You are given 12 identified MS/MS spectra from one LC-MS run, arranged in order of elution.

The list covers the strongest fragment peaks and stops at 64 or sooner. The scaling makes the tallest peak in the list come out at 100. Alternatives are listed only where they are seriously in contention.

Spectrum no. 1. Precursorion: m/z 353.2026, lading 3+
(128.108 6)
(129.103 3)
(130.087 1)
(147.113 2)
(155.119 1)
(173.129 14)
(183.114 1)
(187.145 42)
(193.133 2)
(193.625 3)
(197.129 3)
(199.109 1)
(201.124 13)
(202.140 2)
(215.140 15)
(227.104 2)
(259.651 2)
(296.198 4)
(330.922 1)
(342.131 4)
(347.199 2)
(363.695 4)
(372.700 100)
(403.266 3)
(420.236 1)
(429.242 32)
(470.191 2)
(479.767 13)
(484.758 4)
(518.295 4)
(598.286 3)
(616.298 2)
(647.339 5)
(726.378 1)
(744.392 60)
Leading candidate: VTIPEDQKK
Certainty: 99%
Monoisotopic mass: 1056.5815 Da; Precursor error: +4.2 ppm; From protein: Poly(A)-specific ribonuclease PARN (PARN, O95453); Location: 171-179; Species: Homo sapiens; Precursor neutral mass: 1056.586 Da
Fragment matches: y1-H2O 129.103; y1-NH3 130.087; y1 147.113; a2 173.129; b2-H2O 183.114; int. TI-CO 187.145; y3-NH3 2+ 193.625; int. TI-H2O 197.129; int. PE-CO 199.109; b2 201.124; y3 2+ 202.140; int. TI 215.140; int. PE 227.104; y4 2+ 259.651; b3-H2O 296.198; int. PED 342.131; precursor-H2O 3+ 347.199; y6-H2O 2+ 363.695; y6 2+ 372.700; y3 403.266; y7-H2O 2+ 420.236; y7 2+ 429.242; int. PEDQ 470.191; y8 2+ 479.767; y4 518.295; int. PEDQK 598.286; y5 647.339; y6-H2O 726.378; y6 744.392

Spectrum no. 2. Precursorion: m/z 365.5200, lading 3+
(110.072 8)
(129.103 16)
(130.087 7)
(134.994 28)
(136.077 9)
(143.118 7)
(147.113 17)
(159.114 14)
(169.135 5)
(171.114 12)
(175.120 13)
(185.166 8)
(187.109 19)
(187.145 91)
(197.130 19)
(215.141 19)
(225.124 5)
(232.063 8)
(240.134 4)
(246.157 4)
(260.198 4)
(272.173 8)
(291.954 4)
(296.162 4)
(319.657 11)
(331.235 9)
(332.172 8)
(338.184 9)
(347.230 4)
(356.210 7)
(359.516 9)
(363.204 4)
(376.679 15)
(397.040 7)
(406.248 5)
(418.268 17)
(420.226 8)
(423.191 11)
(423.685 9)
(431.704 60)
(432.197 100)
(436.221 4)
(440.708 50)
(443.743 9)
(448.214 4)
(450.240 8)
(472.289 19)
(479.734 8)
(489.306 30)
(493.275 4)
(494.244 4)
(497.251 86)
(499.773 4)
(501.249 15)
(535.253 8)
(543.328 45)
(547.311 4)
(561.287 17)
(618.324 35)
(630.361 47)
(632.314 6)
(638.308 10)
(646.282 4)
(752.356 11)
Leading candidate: TLQNHYYR
Certainty: 99%
Monoisotopic mass: 1093.5305 Da; Precursor error: +7.0 ppm; From protein: Poly(A)-specific ribonuclease PARN (PARN, O95453); Location: 547-554; Species: Homo sapiens; Precursor neutral mass: 1093.538 Da
Fragment matches: imm(H) 110.072; imm(Y) 136.077; y1 175.120; a2 187.145; b2-H2O 197.130; b2 215.141; y4 2+ 319.657; y2 338.184; precursor-H2O 3+ 359.516; y5 2+ 376.679; y6-NH3 2+ 432.197; y6 2+ 440.708; y7 2+ 497.251; y3 501.249; y4 638.308; y5 752.356

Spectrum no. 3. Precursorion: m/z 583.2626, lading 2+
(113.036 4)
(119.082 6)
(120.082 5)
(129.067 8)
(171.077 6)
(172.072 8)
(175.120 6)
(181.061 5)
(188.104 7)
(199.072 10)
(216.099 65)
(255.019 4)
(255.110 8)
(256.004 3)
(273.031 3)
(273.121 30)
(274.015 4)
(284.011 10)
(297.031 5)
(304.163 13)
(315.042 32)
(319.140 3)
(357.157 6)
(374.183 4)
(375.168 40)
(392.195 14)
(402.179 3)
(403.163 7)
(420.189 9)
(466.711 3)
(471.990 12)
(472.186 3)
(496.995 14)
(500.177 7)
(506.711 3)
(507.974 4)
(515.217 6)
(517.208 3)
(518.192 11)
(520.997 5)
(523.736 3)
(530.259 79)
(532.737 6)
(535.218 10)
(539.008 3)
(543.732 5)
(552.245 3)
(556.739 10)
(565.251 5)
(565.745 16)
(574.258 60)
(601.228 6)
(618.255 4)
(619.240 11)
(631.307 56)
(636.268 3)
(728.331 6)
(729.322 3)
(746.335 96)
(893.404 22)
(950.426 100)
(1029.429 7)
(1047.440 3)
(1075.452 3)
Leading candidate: TNGFDTPEER
Certainty: 99%
Monoisotopic mass: 1164.5047 Da; Precursor error: +5.1 ppm; From protein: Poly(A)-specific ribonuclease PARN (PARN, O95453); Location: 44-53; Species: Homo sapiens; Precursor neutral mass: 1164.511 Da
Fragment matches: imm(F) 120.082; int. NG 172.072; y1 175.120; a2 188.104; b2-NH3 199.072; b2 216.099; b3-H2O 255.110; b3 273.121; y2 304.163; int. NGF 319.140; a4 392.195; b4-H2O 402.179; b4-NH3 403.163; b4 420.189; y8-H2O 2+ 466.711; b5-H2O 517.208; b5-NH3 518.192; y9-H2O 2+ 523.736; y4 530.259; y9 2+ 532.737; b5 535.218; precursor-H2O 2+ 574.258; b6-H2O 618.255; b6-NH3 619.240; y5 631.307; b6 636.268; y6-H2O 728.331; y6 746.335; y7 893.404; y8 950.426; y9-NH3 1047.440

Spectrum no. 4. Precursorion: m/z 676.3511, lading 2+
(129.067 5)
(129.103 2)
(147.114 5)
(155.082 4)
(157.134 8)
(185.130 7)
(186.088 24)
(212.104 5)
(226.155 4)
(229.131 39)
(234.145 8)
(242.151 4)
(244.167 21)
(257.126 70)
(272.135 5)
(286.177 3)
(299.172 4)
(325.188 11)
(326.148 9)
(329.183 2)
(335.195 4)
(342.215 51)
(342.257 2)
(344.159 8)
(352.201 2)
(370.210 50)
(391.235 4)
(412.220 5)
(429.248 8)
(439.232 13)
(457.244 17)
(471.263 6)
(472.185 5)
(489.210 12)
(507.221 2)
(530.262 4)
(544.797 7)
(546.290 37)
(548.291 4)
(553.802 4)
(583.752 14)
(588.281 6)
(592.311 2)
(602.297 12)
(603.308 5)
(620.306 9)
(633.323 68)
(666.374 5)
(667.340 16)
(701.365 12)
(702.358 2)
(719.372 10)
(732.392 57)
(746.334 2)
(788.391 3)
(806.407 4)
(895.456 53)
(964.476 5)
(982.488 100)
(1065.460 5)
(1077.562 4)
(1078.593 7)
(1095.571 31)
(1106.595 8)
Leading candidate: GAGALSYVSPNTSK
Certainty: 99%
Monoisotopic mass: 1350.6779 Da; Precursor error: +7.2 ppm; From protein: Poly(A)-specific ribonuclease PARN (PARN, O95453); Location: 155-168; Species: Homo sapiens; Precursor neutral mass: 1350.688 Da
Fragment matches: b2 129.067; y1-H2O 129.103; y1 147.114; int. AL-CO 157.134; int. AL 185.130; b3 186.088; int. PN 212.104; a4 229.131; y2 234.145; int. GAL 242.151; b4 257.126; int. GALS 329.183; y3 335.195; a5 342.215; b5-H2O 352.201; b5 370.210; a6 429.248; b6-H2O 439.232; b6 457.244; y5 546.290; y10 2+ 548.291; a7 592.311; b7-H2O 602.297; y12-H2O 2+ 603.308; b7 620.306; y6 633.323; precursor-H2O 2+ 667.340; b8-H2O 701.365; b8 719.372; y7 732.392; b9-H2O 788.391; b9 806.407; y8 895.456; y9-H2O 964.476; y9 982.488; y10-H2O 1077.562; y10 1095.571

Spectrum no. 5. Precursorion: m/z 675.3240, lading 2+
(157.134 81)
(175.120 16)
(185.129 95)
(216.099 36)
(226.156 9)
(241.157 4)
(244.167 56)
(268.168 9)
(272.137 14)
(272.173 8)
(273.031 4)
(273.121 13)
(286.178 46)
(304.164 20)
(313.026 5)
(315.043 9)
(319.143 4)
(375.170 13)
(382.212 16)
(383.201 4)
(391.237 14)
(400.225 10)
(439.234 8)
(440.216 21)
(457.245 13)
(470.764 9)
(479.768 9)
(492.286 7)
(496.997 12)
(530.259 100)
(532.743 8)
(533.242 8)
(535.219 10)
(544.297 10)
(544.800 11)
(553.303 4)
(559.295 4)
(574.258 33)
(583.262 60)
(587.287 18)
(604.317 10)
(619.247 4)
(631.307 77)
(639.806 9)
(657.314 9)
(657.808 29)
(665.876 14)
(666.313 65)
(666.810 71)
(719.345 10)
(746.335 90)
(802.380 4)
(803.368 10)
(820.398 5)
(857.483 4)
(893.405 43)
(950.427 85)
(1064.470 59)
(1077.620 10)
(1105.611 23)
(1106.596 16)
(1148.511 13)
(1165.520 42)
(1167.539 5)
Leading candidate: ALTNGFDTPEER
Certainty: 99%
Monoisotopic mass: 1348.6259 Da; Precursor error: +5.6 ppm; From protein: Poly(A)-specific ribonuclease PARN (PARN, O95453); Location: 42-53; Species: Homo sapiens; Precursor neutral mass: 1348.633 Da
Fragment matches: a2 157.134; y1 175.120; b2 185.129; int. TN 216.099; b3-H2O 268.168; int. TNG 273.121; b3 286.178; y2 304.164; int. NGF 319.143; b4-H2O 382.212; b4 400.225; b5-H2O 439.234; b5-NH3 440.216; b5 457.245; y4 530.259; y9 2+ 532.743; y9 2+ iso1 533.242; y10-H2O 2+ 574.258; y10 2+ 583.262; b6-NH3 587.287; b6 604.317; y5 631.307; y11 2+ 639.806; precursor-H2O 2+ 666.313; precursor-NH3 2+ 666.810; b7 719.345; y6 746.335; b8-H2O 802.380; b8-NH3 803.368; b8 820.398; y7 893.405; y8 950.427; y9 1064.470; y10 1165.520

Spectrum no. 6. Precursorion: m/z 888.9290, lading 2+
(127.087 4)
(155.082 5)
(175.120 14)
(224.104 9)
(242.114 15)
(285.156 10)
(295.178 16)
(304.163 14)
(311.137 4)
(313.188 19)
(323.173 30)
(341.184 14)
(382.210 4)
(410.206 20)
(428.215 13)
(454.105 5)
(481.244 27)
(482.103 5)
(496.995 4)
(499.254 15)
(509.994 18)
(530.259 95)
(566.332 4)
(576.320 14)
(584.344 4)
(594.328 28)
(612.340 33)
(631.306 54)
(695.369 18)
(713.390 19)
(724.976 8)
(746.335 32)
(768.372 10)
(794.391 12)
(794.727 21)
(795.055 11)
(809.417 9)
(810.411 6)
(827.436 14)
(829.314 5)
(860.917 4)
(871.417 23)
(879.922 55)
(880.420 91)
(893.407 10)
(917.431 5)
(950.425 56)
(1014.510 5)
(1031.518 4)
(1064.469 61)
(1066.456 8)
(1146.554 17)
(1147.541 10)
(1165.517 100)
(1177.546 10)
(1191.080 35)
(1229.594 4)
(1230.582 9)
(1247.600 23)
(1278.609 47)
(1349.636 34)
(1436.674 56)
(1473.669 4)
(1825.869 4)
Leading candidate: GPSVSALTNGFDTPEER
Certainty: 98%
Monoisotopic mass: 1775.8326 Da; Precursor error: +6.1 ppm; From protein: Poly(A)-specific ribonuclease PARN (PARN, O95453); Location: 37-53; Species: Homo sapiens; Precursor neutral mass: 1775.843 Da
Fragment matches: a2 127.087; b2 155.082; y1 175.120; b3-H2O 224.104; b3 242.114; y2 304.163; a4 313.188; b4-H2O 323.173; b4 341.184; b5-H2O 410.206; b5 428.215; b6-H2O 481.244; b6 499.254; y4 530.259; a7 584.344; b7-H2O 594.328; b7 612.340; y5 631.306; b8-H2O 695.369; b8 713.390; y6 746.335; y14 2+ 768.372; b9-H2O 809.417; b9-NH3 810.411; b9 827.436; precursor-H2O 2+ 879.922; precursor-NH3 2+ 880.420; y7 893.407; y8 950.425; b11 1031.518; y9 1064.469; b12 1146.554; y10 1165.517; b13-H2O 1229.594; b13-NH3 1230.582; b13 1247.600; y11 1278.609; y12 1349.636; y13 1436.674

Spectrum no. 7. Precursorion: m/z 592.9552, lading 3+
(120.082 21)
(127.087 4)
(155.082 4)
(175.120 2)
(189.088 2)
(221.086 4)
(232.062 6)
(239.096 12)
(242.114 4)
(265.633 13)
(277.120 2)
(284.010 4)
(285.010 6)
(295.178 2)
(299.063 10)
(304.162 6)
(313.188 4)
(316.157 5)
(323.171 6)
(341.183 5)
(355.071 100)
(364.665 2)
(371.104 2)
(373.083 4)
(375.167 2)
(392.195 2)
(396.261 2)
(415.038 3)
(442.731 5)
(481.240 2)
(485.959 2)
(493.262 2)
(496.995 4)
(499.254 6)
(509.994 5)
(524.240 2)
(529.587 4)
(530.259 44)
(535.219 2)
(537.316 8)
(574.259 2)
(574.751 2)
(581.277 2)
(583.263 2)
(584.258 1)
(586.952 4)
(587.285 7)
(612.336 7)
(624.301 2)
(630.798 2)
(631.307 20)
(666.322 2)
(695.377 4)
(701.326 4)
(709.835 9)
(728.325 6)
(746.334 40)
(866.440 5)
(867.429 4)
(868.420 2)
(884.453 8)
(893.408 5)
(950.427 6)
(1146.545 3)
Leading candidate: GPSVSALTNGFDTPEER
Certainty: 99%
Monoisotopic mass: 1775.8326 Da; Precursor error: +6.3 ppm; From protein: Poly(A)-specific ribonuclease PARN (PARN, O95453); Location: 37-53; Species: Homo sapiens; Precursor neutral mass: 1775.844 Da
Fragment matches: imm(F) 120.082; a2 127.087; b2 155.082; y1 175.120; b3 242.114; y4 2+ 265.633; y2 304.162; a4 313.188; y5 2+ 316.157; b4-H2O 323.171; b4 341.183; y6-H2O 2+ 364.665; b6-H2O 481.240; b6 499.254; y4 530.259; y10-H2O 2+ 574.259; y10-NH3 2+ 574.751; y10 2+ 583.263; precursor-H2O 3+ 586.952; precursor-NH3 3+ 587.285; b7 612.336; y11-H2O 2+ 630.798; y5 631.307; y12-H2O 2+ 666.322; b8-H2O 695.377; y13-H2O 2+ 709.835; y6-H2O 728.325; y6 746.334; b10-H2O 866.440; b10-NH3 867.429; b10 884.453; y7 893.408; y8 950.427; b12 1146.545

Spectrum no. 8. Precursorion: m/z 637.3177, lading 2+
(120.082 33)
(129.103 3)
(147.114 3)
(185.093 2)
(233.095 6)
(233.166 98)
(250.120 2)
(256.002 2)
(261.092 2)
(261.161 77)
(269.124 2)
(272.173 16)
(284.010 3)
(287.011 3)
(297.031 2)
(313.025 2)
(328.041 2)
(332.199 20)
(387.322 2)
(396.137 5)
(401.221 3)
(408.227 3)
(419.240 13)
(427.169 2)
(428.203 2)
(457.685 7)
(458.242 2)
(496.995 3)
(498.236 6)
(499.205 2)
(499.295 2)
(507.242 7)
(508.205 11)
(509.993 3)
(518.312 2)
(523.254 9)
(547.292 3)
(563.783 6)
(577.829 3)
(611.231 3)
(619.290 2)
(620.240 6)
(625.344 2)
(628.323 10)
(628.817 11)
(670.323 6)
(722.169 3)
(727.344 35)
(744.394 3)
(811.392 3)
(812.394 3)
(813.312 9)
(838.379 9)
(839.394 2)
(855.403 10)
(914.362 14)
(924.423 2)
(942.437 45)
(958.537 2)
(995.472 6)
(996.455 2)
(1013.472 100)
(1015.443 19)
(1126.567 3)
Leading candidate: FLASQGFDFNK
Certainty: 99%
Monoisotopic mass: 1272.6139 Da; Precursor error: +5.5 ppm; From protein: Poly(A)-specific ribonuclease PARN (PARN, O95453); Location: 115-125; Species: Homo sapiens; Precursor neutral mass: 1272.621 Da
Fragment matches: imm(F) 120.082; y1-H2O 129.103; y1 147.114; a2 233.166; b2 261.161; b3 332.199; b4-H2O 401.221; y3 408.227; y7 2+ 428.203; y9-H2O 2+ 498.236; y9 2+ 507.242; y4 523.254; b5 547.292; y10 2+ 563.783; y5 670.323; y6 727.344; y7-NH3 838.379; y7 855.403; y8-H2O 924.423; y8 942.437; b9-H2O 995.472; b9-NH3 996.455; b9 1013.472; y10 1126.567

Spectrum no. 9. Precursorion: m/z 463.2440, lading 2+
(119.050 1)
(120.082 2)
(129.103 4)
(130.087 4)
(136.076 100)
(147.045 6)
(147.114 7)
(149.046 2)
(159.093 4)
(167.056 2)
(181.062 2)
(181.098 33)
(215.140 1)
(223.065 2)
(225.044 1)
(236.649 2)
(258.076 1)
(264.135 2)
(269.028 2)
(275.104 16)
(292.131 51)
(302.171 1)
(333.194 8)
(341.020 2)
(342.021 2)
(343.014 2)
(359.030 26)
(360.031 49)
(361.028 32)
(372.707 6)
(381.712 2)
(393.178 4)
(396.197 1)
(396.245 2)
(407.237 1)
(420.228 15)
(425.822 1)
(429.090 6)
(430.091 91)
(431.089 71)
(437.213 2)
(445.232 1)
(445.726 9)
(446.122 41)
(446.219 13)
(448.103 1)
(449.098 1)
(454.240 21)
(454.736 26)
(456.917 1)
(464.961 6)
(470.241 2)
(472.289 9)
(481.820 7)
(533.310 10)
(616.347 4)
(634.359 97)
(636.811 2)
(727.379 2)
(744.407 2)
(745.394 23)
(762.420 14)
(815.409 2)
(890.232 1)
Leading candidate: YQTLSWK
Certainty: 99%
Monoisotopic mass: 924.4705 Da; Precursor error: +3.2 ppm; Precursor neutral mass: 924.473 Da
Fragment matches: y1-H2O 129.103; y1-NH3 130.087; imm(Y) 136.076; y1 147.114; imm(W) 159.093; int. TL 215.140; a2 264.135; b2-NH3 275.104; b2 292.131; int. TLS 302.171; y2 333.194; y6-H2O 2+ 372.707; y6 2+ 381.712; b3 393.178; y3 420.228; precursor-H2O 2+ 454.240; precursor-NH3 2+ 454.736; y4 533.310; y5-H2O 616.347; y5 634.359; y6-H2O 744.407; y6-NH3 745.394; y6 762.420

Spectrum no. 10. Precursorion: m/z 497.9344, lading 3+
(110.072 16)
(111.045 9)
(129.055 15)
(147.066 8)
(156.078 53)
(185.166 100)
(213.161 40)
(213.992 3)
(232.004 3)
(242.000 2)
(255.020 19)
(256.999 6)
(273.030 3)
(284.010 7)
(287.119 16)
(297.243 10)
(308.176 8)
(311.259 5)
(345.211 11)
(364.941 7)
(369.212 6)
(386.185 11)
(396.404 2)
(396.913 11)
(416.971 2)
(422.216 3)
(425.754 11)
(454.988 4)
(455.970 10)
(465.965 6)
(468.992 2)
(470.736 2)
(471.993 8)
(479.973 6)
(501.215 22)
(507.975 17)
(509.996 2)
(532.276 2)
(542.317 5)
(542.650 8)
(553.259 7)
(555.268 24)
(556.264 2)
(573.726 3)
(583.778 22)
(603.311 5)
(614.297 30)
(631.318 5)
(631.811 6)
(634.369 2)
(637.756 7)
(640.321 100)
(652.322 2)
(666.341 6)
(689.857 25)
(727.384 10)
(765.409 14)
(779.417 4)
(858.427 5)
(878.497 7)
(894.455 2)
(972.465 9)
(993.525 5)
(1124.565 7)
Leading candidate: LVIGHNMLLDVMH
Certainty: 99%
Monoisotopic mass: 1490.7738 Da; Precursor error: +5.1 ppm; From protein: Poly(A)-specific ribonuclease PARN (PARN, O95453); Location: 283-295; Species: Homo sapiens; Precursor neutral mass: 1490.781 Da
Fragment matches: imm(H) 110.072; y1 156.078; a2 185.166; b2 213.161; y2 287.119; int. IGH 308.176; y3 386.185; int. IGHN 422.216; y4 501.215; y9 2+ 555.268; y10 2+ 583.778; y5 614.297; y11-H2O 2+ 631.318; y11-NH3 2+ 631.811; b6 634.369; y11 2+ 640.321; y12 2+ 689.857; y6 727.384; b7 765.409; y7 858.427; b8 878.497; y8 972.465

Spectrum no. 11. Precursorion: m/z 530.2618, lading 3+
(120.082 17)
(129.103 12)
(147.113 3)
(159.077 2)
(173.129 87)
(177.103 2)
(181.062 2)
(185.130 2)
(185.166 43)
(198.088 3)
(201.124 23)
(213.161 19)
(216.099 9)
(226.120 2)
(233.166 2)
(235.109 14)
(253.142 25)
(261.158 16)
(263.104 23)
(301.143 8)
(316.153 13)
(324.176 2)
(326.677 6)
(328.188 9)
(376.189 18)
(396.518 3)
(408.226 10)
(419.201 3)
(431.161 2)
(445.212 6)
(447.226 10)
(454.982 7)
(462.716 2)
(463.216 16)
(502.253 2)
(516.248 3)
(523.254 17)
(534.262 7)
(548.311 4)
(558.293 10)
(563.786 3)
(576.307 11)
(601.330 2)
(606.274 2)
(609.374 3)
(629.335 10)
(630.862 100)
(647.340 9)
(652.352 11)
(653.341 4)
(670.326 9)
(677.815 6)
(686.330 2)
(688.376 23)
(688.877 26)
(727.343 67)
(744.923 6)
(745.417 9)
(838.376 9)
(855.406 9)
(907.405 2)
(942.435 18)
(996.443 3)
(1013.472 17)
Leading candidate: SIDFLASQGFDFNK
Certainty: 99%
Monoisotopic mass: 1587.7569 Da; Precursor error: +4.2 ppm; From protein: Poly(A)-specific ribonuclease PARN (PARN, O95453); Location: 112-125; Species: Homo sapiens; Precursor neutral mass: 1587.764 Da
Fragment matches: imm(F) 120.082; y1-H2O 129.103; y1 147.113; int. AS 159.077; a2 173.129; int. LA 185.130; int. SQ-H2O 198.088; b2 201.124; int. SQ 216.099; int. DF-CO 235.109; y2 261.158; int. DF 263.104; b3 316.153; int. IDF 376.189; y3 408.226; y7-H2O 2+ 419.201; b4-H2O 445.212; int. DFLA 447.226; y8-H2O 2+ 462.716; b4 463.216; y4 523.254; a5 548.311; b5-H2O 558.293; y10 2+ 563.786; b5 576.307; b6-H2O 629.335; b6 647.340; y5 670.326; y6 727.343; y7-NH3 838.376; y7 855.406; y8 942.435; y9-NH3 996.443; y9 1013.472

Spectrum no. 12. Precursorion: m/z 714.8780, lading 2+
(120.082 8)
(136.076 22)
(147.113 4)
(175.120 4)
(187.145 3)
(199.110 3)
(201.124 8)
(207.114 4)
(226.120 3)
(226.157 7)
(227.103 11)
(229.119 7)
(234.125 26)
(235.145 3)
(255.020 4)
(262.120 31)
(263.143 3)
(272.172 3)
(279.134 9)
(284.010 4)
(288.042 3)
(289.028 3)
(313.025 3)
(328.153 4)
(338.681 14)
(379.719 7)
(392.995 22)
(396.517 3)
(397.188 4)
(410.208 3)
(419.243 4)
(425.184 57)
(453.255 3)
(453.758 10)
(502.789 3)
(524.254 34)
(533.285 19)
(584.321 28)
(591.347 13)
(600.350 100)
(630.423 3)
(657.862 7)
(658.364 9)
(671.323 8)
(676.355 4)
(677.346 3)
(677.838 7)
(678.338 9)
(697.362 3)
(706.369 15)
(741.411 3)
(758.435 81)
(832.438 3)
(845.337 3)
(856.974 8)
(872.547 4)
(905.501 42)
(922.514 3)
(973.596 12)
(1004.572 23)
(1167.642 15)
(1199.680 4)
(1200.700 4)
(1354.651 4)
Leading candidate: NFYVFPKPFNR
Certainty: 99%
Monoisotopic mass: 1427.7350 Da; Precursor error: +4.5 ppm; From protein: Poly(A)-specific ribonuclease PARN (PARN, O95453); Location: 89-99; Species: Homo sapiens; Precursor neutral mass: 1427.741 Da
Fragment matches: imm(F) 120.082; imm(Y) 136.076; y1 175.120; int. PK 226.157; a2 234.125; int. YV-CO 235.145; b2 262.120; int. YV 263.143; y6 2+ 379.719; a3 397.188; int. FYV 410.208; b3 425.184; y7 2+ 453.255; y8 2+ 502.789; b4 524.254; y4 533.285; y9 2+ 584.321; y10 2+ 657.862; y10 2+ iso1 658.364; b5 671.323; precursor-NH3 2+ 706.369; y6-NH3 741.411; y6 758.435; y7 905.501; y8 1004.572; y9 1167.642

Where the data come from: The biological material was derived from Homo sapiens. Precursors were fragmented using HCD.